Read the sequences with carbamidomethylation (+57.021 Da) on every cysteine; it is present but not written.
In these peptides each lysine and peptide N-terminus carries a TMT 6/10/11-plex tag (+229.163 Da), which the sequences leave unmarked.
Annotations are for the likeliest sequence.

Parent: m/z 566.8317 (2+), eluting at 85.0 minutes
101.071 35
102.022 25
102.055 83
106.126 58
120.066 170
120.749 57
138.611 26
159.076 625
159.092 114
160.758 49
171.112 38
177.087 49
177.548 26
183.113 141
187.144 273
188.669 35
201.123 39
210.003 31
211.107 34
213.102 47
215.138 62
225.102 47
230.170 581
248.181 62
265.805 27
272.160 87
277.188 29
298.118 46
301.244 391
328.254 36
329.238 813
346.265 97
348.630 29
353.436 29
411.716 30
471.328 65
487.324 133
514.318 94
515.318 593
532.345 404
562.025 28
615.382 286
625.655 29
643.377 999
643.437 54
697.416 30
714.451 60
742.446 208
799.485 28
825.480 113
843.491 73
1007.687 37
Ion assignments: y1 +T (120.066), y2 +G (177.087), b1 +V (329.238), b2 +W (515.318), b3 +Q (643.377), b4 +V (742.446), b5 +T (843.491), y1-H2O (102.055), y2-H2O (159.076), y3-H2O (272.160), b5-H2O (825.480), a1 (301.244), a2 (487.324), a3 (615.382), a4 (714.451), int. IG (171.112), int. VT-H2O (183.113), int. TI-CO (187.144), int. VT (201.123), int. TI (215.138), imm Q (101.071), imm W (159.092), tag ion (230.170)
Possible peptides:
1) VWQVTIGT, confident
Mods: only the fixed ones; Elemental formula: C50[13C]4H86N11[15N]O14; Calculated mass: 1131.6491 Da; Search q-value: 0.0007; Measured neutral mass: 1131.649 Da; Order not shown by the fragments: none

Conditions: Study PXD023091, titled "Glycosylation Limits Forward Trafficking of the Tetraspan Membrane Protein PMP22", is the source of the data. Organism of origin: Homo sapiens. The study asks how N-glycosylation and ER quality control factors limit plasma membrane trafficking of PMP22 and its Charcot-Marie-Tooth disease variants. Myc-tagged wild type, glycosylation-deficient N41Q and unstable L16P PMP22 were expressed in HEK293 cells and co-immunoprecipitated with anti-myc beads; interacting proteins were quantified by TMT 6-plex against mock (untagged) controls. Recorded for this sample: strain: HEK293; material: cell lysate; treatment: anti-myc co-immunoprecipitation (PMP22 bait); extract: anti-myc immunoprecipitate; method: TMT 6-plex, MudPIT LC-MS/MS. Cleavage enzyme: trypsin. The method of fragmentation was HCD.